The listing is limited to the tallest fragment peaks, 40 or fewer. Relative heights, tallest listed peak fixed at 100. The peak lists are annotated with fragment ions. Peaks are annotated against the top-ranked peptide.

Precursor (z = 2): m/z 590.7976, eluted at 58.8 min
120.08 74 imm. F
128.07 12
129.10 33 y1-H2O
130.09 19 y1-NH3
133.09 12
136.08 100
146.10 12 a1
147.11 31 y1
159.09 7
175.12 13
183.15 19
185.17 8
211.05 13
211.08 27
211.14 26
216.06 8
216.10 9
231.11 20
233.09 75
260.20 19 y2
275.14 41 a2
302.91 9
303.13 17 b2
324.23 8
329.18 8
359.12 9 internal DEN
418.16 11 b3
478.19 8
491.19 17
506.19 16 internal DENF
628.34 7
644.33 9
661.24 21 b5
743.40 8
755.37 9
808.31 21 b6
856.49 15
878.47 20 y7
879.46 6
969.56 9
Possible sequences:
* (+26)-FEDENFILK [probable]
Modified residues: an acetaldehyde adduct on the N-terminus
Theoretical neutral mass: 1179.5812 Da
Mass error: -0.5 ppm
Share of listed intensity explained: 43%
Bonds covered: 6 of 8
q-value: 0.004
Protein match: Peptidyl-prolyl cis-trans isomerase A (PPIA, P62937)
Location: 83-91
Organism: Homo sapiens
Precursor neutral mass: 1179.581 Da

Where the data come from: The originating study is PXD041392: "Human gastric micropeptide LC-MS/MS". The sample is from Homo sapiens. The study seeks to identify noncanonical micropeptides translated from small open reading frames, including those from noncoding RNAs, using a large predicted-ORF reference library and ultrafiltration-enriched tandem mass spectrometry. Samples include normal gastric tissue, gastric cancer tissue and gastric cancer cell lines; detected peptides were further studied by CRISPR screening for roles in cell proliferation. Sample details: extract: 3-10 kDa ultrafiltration fraction. Peptides were produced with trypsin as the protease. The measurements used Orbitrap Fusion Lumos as the mass spectrometer and HCD for fragmentation.